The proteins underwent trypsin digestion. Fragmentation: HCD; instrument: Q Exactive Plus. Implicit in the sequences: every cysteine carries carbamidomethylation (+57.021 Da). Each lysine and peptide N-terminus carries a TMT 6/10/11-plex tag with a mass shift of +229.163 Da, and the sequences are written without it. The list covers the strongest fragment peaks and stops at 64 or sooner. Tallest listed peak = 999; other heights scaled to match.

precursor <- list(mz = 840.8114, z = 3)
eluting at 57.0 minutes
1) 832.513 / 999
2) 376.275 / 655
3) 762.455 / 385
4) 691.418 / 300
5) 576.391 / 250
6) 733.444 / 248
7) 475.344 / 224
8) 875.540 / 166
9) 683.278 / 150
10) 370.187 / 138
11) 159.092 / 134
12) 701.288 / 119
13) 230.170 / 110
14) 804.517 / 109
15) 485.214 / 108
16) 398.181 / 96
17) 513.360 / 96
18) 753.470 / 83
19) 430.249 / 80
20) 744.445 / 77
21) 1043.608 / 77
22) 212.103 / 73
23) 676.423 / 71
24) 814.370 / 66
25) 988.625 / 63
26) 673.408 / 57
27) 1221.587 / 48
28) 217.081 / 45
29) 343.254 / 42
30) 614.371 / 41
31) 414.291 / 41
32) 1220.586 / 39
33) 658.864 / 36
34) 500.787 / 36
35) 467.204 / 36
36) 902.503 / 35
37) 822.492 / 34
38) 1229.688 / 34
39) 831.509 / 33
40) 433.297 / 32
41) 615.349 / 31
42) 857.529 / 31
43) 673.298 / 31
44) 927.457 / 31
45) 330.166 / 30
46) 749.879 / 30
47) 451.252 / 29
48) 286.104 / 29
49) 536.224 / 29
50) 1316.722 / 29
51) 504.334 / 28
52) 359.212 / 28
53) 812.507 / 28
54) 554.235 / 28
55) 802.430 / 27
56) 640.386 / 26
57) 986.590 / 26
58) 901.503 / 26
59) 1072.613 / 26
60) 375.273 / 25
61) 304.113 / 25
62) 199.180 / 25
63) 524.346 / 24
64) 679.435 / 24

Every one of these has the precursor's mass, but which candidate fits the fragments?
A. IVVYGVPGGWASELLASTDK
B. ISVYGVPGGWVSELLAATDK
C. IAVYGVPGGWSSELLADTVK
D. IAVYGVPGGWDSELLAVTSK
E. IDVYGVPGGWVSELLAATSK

C fits best. The b and y ions that match come to 2 for A, 2 for B, 17 for C, 10 for D and 2 for E.

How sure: 99%
Peaks accounted for:
imm W: 159.092
internal-PGG: 212.103
internal-SE: 217.081
cleaved tag: 230.170
internal-SSE-H2O: 286.104
internal-SSE: 304.113
internal-SEL: 330.166
b1: 343.254
y1: 376.275
internal-PGGW: 398.181
b2: 414.291
y2: 475.344
internal-PGGWS: 485.214
b3: 513.360
y3: 576.391
y4-H2O: 673.408
b4: 676.423
y4: 691.418
b5: 733.444
y5-H2O: 744.445
y5: 762.455
a6: 804.517
b6: 832.513
y6-H2O: 857.529
y6: 875.540
b8: 986.590
y7: 988.625
b9: 1043.608
b10: 1229.688
b11: 1316.722